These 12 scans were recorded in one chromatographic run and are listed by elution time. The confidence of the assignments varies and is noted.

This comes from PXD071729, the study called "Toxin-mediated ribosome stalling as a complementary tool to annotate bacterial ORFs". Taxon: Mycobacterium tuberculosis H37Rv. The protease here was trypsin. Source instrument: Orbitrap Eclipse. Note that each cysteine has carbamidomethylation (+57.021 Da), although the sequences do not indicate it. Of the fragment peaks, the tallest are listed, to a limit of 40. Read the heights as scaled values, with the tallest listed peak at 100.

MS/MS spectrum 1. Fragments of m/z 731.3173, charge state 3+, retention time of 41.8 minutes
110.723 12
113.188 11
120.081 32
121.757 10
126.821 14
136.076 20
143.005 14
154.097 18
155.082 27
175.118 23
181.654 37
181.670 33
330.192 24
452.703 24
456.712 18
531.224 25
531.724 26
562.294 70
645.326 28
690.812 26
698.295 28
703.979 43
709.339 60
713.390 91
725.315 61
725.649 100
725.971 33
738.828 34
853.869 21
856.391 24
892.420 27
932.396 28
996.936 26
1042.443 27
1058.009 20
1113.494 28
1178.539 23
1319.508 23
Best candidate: QAEGTDNPHEADAFM[+15.9949]STAQR
Confidence: good
Elemental formula: C88H134N28O36S | Precursor error: +2.9 ppm | Explained intensity: 51% | Source protein: Uncharacterized protein (Rv0184, O07428) | Position in protein: 16-35
Ion assignments:
immonium F	120.081
y1	175.118
b10-H2O^2	531.224
b10-H2O^2 13C	531.724
y5	562.294
y6-CH4SO	645.326
y6	709.339
precursor-H2O^3	725.315
precursor-NH3^3	725.649
y13^2	738.828
y7	856.391
y17^2	932.396
y9	1042.443
y10	1113.494
y11-CH4SO	1178.539
b13-NH3	1319.508

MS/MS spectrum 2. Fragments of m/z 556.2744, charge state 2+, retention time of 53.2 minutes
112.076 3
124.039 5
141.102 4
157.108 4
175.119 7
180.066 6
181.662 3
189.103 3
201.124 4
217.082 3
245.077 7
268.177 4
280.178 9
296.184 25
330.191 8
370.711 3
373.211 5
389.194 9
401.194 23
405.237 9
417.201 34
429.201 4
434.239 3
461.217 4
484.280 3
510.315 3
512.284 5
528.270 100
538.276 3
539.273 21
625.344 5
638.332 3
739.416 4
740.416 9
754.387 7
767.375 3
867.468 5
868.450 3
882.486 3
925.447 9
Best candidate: DELEDVVHR
Confidence: good
Elemental formula: C46H74N14O18 | Precursor error: +3.3 ppm | Explained intensity: 12% | Source protein: Nuclear transport factor 2 family protein (Rv0762c, I6XW93) | Position in protein: 7-15
Ion assignments:
y1-H2O	157.108
y1	175.119
a2	217.082
b2	245.077
y7^2	434.239
y4	510.315
y5	625.344
y6	754.387
y7	867.468

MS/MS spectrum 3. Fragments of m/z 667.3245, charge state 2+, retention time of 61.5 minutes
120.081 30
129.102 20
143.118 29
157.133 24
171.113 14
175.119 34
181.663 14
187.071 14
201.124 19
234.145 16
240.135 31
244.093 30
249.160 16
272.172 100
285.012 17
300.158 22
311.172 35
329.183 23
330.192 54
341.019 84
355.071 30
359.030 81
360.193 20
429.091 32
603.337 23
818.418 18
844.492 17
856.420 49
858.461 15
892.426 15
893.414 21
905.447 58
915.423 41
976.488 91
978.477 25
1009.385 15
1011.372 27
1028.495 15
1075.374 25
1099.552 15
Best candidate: ALDAAIDM[+15.9949]AAGNGK
Confidence: tentative
Ion assignments:
y1-H2O	129.102
a2	157.133
b3	300.158
y9	892.426

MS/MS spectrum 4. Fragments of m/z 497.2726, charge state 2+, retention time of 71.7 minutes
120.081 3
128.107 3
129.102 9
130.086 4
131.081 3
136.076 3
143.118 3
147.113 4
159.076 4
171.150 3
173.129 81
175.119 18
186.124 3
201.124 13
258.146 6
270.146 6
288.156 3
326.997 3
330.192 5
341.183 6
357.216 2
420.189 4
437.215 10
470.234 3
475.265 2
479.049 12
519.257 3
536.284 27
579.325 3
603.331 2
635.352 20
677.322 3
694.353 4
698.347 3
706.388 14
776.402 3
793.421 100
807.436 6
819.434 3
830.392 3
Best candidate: SISAVVFDR
Confidence: firm
Elemental formula: C44H72N12O14 | Precursor error: +1.6 ppm | Explained intensity: 80% | Source protein: Phosphatase Rv3376 (Rv3376, P9WMS5) | Position in protein: 2-10
Ion assignments:
immonium F	120.081
int(SA-CO)	131.081
int(SA)	159.076
a2	173.129
y1	175.119
b2	201.124
int(SAV)	258.146
b3-H2O	270.146
b3	288.156
b4-H2O	341.183
int(SAVV)	357.216
y3-NH3	420.189
y3	437.215
y4-NH3	519.257
y4	536.284
y5	635.352
y6	706.388
y7-NH3	776.402
y7	793.421

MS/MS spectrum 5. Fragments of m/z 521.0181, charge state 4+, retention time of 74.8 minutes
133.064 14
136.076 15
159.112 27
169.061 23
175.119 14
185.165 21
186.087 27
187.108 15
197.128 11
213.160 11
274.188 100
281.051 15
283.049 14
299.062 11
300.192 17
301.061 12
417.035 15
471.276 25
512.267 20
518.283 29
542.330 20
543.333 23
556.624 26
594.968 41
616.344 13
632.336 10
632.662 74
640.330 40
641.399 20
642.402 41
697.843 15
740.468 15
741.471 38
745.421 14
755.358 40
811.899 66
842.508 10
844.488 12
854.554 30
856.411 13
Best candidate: GQLDDSRPGNGRPVTAADVR
Confidence: good
Elemental formula: C84H141N31O31 | Precursor error: +1.1 ppm | Explained intensity: 34% | Source protein: Conserved protein (Rv1732c, P71990) | Position in protein: 136-155
Ion assignments:
b2-NH3	169.061
y1	175.119
b2	186.087
y2	274.188
y15^3	518.283
y16^3	556.624
y17^3	594.968
y6	632.336
y18^3	632.662
Another precursor seems to contribute: SVIVVGPQLK (2+), giving b2 187.108, b3 300.192, y5 542.330, y6 641.399, y7 740.468

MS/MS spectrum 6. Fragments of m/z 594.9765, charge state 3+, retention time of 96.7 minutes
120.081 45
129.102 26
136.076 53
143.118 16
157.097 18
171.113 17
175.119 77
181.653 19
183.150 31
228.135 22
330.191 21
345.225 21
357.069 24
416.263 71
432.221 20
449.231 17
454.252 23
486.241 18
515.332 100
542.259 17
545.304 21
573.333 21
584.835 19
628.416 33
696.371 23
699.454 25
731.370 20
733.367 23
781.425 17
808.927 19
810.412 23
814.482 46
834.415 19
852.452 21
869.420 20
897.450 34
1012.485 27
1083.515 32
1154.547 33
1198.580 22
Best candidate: VGAFPISVDSGALDHAAR
Confidence: good
Elemental formula: C78H123N23O25 | Precursor error: +0.9 ppm | Explained intensity: 29% | Source protein: Trehalose-6-phosphate synthase (otsA, P9WN11) | Position in protein: 260-277
Ion assignments:
immonium F	120.081
a2	129.102
b2	157.097
y1	175.119
b3	228.135
y9^2	449.231
y4	454.252
y8	810.412
y9	897.450
y10	1012.485
y12	1198.580
Another precursor seems to contribute: APLLRDDAVTCGLIDR (3+), giving y5 573.333, y6 733.367, b7 781.425, y7 834.415, b8 852.452

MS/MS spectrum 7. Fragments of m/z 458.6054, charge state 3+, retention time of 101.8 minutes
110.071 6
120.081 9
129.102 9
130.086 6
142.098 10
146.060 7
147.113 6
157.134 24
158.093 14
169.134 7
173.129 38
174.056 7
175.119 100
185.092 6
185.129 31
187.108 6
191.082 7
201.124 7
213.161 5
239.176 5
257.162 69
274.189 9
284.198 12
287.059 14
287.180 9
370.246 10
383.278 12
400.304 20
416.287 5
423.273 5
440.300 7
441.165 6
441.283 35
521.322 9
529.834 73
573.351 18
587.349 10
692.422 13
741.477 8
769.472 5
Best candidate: SLDPLRPIAHVR
Confidence: good
Elemental formula: C61H104N20O16 | Precursor error: +0.3 ppm | Explained intensity: 61% | Source protein: Probable acyl-CoA dehydrogenase FadE6 (fadE6, P95228) | Position in protein: 179-190
Ion assignments:
immonium H	110.071
int(IA-CO)	157.134
y1-NH3	158.093
a2	173.129
y1	175.119
int(IA)	185.129
b2	201.124
y2-NH3	257.162
y2	274.189
y9-NH3^2	521.322
y9^2	529.834
y10^2	587.349
y6	692.422

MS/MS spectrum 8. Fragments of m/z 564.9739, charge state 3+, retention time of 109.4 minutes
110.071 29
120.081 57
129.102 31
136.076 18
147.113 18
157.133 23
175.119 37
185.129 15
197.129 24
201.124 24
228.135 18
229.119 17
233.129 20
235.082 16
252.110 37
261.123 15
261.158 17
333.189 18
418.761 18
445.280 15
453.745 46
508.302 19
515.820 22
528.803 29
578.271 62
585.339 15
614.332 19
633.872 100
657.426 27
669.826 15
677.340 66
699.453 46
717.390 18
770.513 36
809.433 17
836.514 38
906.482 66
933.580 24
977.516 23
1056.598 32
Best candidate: GGILDIFAPTAEHPVR
Confidence: good
Elemental formula: C77H121N21O22 | Precursor error: +0.2 ppm | Explained intensity: 26% | Source protein: Transcription-repair-coupling factor (mfd, P9WMQ5) | Position in protein: 192-207
Ion assignments:
immonium H	110.071
immonium F	120.081
y1	175.119
b3	228.135
y8^2	453.745
y4	508.302
y7	809.433
y8	906.482
y9	977.516

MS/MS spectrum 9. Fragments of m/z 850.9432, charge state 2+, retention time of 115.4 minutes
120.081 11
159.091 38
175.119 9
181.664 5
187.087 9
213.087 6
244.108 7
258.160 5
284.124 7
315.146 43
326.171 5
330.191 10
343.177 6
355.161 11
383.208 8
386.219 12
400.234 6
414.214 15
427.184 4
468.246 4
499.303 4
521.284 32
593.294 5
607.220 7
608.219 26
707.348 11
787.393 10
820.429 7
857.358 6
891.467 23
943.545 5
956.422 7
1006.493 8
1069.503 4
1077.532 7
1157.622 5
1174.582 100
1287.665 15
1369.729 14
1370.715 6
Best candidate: AGWVLPADAIADFAAGR
Confidence: firm
Elemental formula: C78H117N21O22 | Precursor error: +2.1 ppm | Explained intensity: 70% | Source protein: Conserved protein (Rv3040c, O53287) | Position in protein: 205-221
Ion assignments:
immonium F	120.081
immonium W	159.091
y1	175.119
int(GW)	244.108
int(PAD)	284.124
b3	315.146
int(GWV)	343.177
int(PADA)	355.161
a4	386.219
b4	414.214
int(PADAI)	468.246
y5	521.284
y7	707.348
y8	820.429
y9	891.467
y10	1006.493
y11	1077.532
y12	1174.582
y13	1287.665

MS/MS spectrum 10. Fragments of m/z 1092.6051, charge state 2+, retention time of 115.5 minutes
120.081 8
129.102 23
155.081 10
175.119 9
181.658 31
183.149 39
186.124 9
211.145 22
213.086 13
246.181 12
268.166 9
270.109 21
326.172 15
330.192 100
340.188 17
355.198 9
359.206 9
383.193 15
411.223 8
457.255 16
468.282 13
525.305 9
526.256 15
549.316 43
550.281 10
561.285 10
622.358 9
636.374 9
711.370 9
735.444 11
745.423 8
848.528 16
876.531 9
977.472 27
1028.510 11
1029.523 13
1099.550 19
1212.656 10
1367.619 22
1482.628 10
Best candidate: FEQRPGEALALGQVLDTLVK
Confidence: good
Elemental formula: C98H162N26O30 | Precursor error: +0.3 ppm | Explained intensity: 19% | Source protein: Conserved protein (Rv1232c, O86315) | Position in protein: 84-103
Ion assignments:
immonium F	120.081
y1-H2O	129.102
y2	246.181
b10^2	550.281
b4	561.285
y14^2	735.444
b9	1028.510
b9 13C	1029.523
b10	1099.550
b11	1212.656
Another precursor seems to contribute: LPDGLGPLLPLEADGKPIDFENPSEDAVFGR (3+), giving y1 175.119, b2 211.145, b3 326.172, b4 383.193, y5 549.316, y9 977.472, y12 1367.619

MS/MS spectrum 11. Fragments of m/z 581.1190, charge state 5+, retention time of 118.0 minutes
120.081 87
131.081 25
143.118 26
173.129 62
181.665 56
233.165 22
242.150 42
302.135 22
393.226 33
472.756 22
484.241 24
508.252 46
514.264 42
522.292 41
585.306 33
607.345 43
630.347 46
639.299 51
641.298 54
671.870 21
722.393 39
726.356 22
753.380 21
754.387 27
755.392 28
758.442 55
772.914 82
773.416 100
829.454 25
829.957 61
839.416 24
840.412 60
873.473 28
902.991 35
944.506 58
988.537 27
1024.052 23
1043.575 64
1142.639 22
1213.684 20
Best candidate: SALQNAASIAGLFLTTEAVVADKPEKEK
Confidence: firm
Elemental formula: C128H213N33O43 | Precursor error: +3.1 ppm | Explained intensity: 60% | Source protein: Chaperonin GroEL 2 (groEL2, P9WPE7) | Position in protein: 499-526
Ion assignments:
immonium F	120.081
a2	131.081
int(LQ)	242.150
int(TEA)	302.135
y8^2	472.756
int(PEKE)	484.241
b5	514.264
y9^2	522.292
b6	585.306
y11^2	607.345
y5	630.347
y12^2	671.870
y13^2	722.393
y6	758.442
y14^2	772.914
y14^2 13C	773.416
y15^2	829.454
y7	873.473
y16^2	902.991
y8	944.506
y9	1043.575
y10	1142.639
y11	1213.684

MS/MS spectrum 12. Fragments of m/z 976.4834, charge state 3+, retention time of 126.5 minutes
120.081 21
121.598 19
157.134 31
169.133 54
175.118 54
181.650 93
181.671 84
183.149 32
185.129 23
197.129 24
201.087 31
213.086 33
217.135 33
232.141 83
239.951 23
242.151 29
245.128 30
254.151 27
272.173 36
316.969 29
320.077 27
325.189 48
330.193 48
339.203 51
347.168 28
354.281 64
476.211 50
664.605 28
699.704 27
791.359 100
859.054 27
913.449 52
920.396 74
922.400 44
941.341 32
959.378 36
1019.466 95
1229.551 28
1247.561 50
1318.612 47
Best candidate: ALLADLEAGCSAPVGAIAEVVESIDEDGR
Confidence: good
Elemental formula: C123H203N33O47S | Precursor error: +1.8 ppm | Explained intensity: 40% | Source protein: Porphobilinogen deaminase (hemC, P9WMP3) | Position in protein: 225-253
Ion assignments:
a2	157.134
y1	175.118
b2	185.129
y2	232.141
int(GAI)	242.151
int(PVG)	254.151
int(APVG)	325.189
y3	347.168
y4	476.211
y7	791.359
y8	920.396
y9	1019.466
y12	1318.612